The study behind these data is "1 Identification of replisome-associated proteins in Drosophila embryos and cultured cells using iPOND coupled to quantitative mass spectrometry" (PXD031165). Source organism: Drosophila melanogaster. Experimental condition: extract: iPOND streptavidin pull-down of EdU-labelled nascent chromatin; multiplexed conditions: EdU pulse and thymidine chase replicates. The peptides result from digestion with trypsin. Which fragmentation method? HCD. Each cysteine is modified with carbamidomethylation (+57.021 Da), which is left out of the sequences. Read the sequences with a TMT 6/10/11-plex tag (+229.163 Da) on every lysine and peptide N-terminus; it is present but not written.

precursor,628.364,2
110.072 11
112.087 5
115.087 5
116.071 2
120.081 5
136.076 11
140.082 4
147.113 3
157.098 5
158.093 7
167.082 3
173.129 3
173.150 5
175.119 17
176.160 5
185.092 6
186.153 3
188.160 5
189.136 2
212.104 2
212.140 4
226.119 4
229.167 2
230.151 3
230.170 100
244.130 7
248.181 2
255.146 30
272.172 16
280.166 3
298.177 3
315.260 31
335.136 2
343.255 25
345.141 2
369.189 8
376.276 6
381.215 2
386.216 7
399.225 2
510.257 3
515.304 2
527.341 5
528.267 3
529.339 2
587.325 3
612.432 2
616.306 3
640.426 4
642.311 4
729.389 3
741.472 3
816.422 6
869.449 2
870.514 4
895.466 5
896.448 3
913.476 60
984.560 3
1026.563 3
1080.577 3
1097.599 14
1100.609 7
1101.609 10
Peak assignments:
175.119 → y(1)
272.172 → y(2)
386.216 → y(3)
616.306 → y(5)
729.389 → y(6)
816.422 → y(7)
913.476 → y(8)
343.255 → b(1)
527.341 → b(3)
640.426 → b(4)
741.472 → b(5)
870.514 → b(6)
984.560 → b(7)
158.093 → y(1)-NH3
255.146 → y(2)-NH3
369.189 → y(3)-NH3
895.466 → y(8)-H2O
896.448 → y(8)-NH3
315.260 → a(1)
612.432 → a(4)
157.098 → int PS-CO
167.082 → int PS-H2O
185.092 → int PS
212.104 → int NP
280.166 → int PSI-H2O
298.177 → int PSI
345.141 → int TEN
399.225 → int PSIT
528.267 → int PSITE
642.311 → int PSITEN
112.087 → imm(R-NH3)
230.170 → whole tag
Likeliest peptide: IPSITENPR (confidence 0.99)
PTMs: only the fixed ones | Monoisotopic mass: 1254.7135 Da | Explained intensity: 72% | Bond coverage: 8 of 8 | Protein: Transmembrane protein 126 (Tmem126, Q9VLM7) | Organism: Drosophila melanogaster | Observed mass: 1254.713 Da | Order not shown by the fragments: none